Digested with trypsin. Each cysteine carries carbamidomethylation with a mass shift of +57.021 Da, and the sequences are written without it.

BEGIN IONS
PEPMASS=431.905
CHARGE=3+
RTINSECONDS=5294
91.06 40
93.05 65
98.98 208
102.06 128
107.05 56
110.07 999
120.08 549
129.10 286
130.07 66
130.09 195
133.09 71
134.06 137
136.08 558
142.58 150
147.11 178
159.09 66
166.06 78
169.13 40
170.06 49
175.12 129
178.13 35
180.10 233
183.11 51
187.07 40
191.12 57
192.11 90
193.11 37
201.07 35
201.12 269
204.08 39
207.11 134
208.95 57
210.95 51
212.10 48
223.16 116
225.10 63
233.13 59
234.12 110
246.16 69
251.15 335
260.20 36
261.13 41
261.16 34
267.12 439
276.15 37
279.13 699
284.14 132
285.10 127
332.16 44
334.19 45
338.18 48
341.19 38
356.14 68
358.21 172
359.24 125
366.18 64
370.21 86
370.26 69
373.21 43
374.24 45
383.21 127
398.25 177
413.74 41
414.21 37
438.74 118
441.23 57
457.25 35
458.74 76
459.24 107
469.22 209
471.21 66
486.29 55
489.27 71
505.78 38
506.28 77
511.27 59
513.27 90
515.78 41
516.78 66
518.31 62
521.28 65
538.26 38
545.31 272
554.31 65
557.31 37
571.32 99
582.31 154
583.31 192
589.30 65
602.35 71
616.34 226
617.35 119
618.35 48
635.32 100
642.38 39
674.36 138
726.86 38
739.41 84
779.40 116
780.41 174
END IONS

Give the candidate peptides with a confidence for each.
RQLFEVYPNK
Match probability: 98%

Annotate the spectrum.
102.06 immonium E, 120.08 immonium F, 129.10 y1-H2O, 130.09 y1-NH3, 136.08 immonium Y, 147.11 y1, 191.12 b3-NH3++, 261.16 y2, 358.21 y3, 370.26 a3, 398.25 b3, 521.28 y4, 674.36 b5
Likely also present: LM(+15.99)LHYAGELAR, charge 3, m/z 430.56; its peaks: 175.12 y1, 246.16 y2, 261.13 b2, 359.24 y3, 511.27 b4, 545.31 y5, 616.34 y6, 779.40 y7